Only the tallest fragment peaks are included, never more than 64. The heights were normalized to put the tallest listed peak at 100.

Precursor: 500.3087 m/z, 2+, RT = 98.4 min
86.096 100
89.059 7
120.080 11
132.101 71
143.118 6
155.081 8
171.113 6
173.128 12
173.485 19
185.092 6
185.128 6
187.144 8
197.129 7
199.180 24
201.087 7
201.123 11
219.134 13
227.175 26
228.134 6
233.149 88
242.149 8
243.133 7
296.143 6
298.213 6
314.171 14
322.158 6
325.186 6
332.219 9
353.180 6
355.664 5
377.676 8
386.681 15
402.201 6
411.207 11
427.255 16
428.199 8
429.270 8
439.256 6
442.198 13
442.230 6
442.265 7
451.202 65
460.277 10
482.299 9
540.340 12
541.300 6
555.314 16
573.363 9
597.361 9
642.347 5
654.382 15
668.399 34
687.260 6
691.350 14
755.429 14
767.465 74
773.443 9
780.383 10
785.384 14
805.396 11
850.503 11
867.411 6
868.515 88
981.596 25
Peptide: LLAEIGAVTL - 99%
Mods: none
Chemical formula: C46H82N10O14
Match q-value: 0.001
Protein match: tRNA-splicing endonuclease subunit Sen34 (TSEN34, Q9BSV6)
Residues: 59-68
Protein's organism: Homo sapiens
Order not shown by the fragments: none
Assigned peaks: 132.10 [y1]; 233.15 [y2]; 332.22 [y3]; 460.28 [y5]; 573.36 [y6]; 773.44 [y8]; 227.18 [b2]; 298.21 [b3]; 427.26 [b4]; 540.34 [b5]; 597.36 [b6]; 668.40 [b7]; 767.47 [b8]; 868.52 [b9]; 442.27 [y5-H2O]; 755.43 [y8-H2O]; 850.50 [b9-H2O]; 199.18 [a2]; 143.12 [IG-CO internal]; 171.11 [IG internal]; 173.13 [VT-CO internal]; 185.13 [LA internal]; 201.09 [AE internal]; 201.12 [VT internal]; 228.13 [GAV internal]; 242.15 [IGA internal]; 243.13 [EI internal]; 314.17 [LAE internal]; 86.10 [Imm-L/I]

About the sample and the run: Species of origin: Homo sapiens. Digestion: none; peptides measured without protease treatment. Acquired on Orbitrap Fusion.